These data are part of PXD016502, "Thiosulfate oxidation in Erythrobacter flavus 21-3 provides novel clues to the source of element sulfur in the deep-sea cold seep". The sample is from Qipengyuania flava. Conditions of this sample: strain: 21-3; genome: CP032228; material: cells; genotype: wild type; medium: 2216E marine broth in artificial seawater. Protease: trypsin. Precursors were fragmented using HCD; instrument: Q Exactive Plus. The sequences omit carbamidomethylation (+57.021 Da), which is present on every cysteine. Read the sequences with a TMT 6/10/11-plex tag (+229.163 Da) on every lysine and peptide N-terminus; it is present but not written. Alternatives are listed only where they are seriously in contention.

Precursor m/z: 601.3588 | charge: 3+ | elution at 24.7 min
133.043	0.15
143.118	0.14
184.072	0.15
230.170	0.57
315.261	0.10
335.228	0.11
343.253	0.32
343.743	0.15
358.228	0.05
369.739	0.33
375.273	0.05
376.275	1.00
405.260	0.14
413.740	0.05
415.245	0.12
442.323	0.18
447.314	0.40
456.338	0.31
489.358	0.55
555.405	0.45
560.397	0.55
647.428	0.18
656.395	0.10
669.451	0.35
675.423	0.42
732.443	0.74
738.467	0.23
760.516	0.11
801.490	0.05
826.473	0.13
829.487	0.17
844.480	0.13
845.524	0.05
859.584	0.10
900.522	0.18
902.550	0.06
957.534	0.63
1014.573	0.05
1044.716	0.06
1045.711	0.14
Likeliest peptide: ILVNCAGIGN(deam)AIK
Posterior probability: 99%
Modifications: deamidation on N10
Elemental formula: C74[13C]8H142N18[15N]2O22S
Calculated mass: 1801.0537 Da
Share of listed intensity explained: 68%
Bonds covered: 12 of 12
Measured neutral mass: 1801.055 Da
Identified fragments: 133.04 is C(cam) immonium, 230.17 is whole tag, 315.26 is a1, 343.25 is b1, 376.28 is y1, 456.34 is b2, 489.36 is y2, 555.41 is b3, 560.40 is y3, 669.45 is b4, 675.42 is y4, 732.44 is y5, 801.49 is a5, 829.49 is b5, 845.52 is y6, 900.52 is b6, 902.55 is y7, 957.53 is b7